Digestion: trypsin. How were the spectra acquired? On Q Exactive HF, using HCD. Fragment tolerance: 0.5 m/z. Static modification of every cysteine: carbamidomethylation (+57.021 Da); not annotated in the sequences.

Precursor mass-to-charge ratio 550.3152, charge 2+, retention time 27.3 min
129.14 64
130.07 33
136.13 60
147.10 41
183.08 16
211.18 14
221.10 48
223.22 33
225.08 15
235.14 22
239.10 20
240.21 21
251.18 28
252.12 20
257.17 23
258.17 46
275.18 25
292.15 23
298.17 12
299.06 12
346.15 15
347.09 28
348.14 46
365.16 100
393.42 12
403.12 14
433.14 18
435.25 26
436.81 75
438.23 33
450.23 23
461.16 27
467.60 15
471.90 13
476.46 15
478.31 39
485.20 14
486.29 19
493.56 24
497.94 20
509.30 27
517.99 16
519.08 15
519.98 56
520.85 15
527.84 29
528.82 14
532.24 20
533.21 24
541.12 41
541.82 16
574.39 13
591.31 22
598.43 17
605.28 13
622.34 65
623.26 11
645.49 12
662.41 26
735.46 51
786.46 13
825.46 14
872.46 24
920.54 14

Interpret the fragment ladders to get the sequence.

The 2+ precursor at m/z 550.3152 corresponds to a neutral mass of 1098.616 Da.

Start at 19.018 (water plus a proton) and follow the y series from the C-terminus:
y1 147.10: +128.08 = K/Q
y2 275.18: +128.08 = K/Q
y3 438.23: +163.05 = Y
y4 509.30: +71.07 = A
y5 622.34: +113.04 = L/I
y6 735.46: +113.12 = L/I
y7 872.46: +137.00 = H
Beyond the last y ion, up to the whole peptide (MH+): 227.16 = maybe A + R, or K/Q + V, or L/I + N; order not shown

b fragments, read from the N-terminus, starting with one proton (1.007):
b ion 365.16: +364.15 = a gap, left open
b ion 478.31: +113.15 = L/I
b ion 591.31: +113.00 = L/I
b ion 662.41: +71.10 = A
b ion 825.46: +163.05 = Y
The whole peptide (MH+ - H2O) lies 256.15 above the last b ion, matching maybe K/Q + K/Q

Reading, N- to C-terminus: [227.16]HLLAY(K/Q)(K/Q) (unresolved stretches are given as masses). L is written for L/I.

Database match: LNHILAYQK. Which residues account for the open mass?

Gap 227.16 -> LN (227.127)
Whole peptide: calculated 1098.619 Da, measured 1098.616.

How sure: 99%
Fragment annotation:
ion	m/z
y1-H2O+	129.14
imm. Y	136.13
y1+	147.10
b2-NH3+	211.18
y2-H2O+	257.17
y2-NH3+	258.17
y2+	275.18
b3-H2O+	347.09
b3-NH3+	348.14
b3+	365.16
y7++	436.81
y3+	438.23
b4+	478.31
y4+	509.30
prec-H2O++	541.12
b5-NH3+	574.39
b5+	591.31
y5+	622.34
y5+ isotope	623.26
b6+	662.41
y6+	735.46
b7+	825.46
y7+	872.46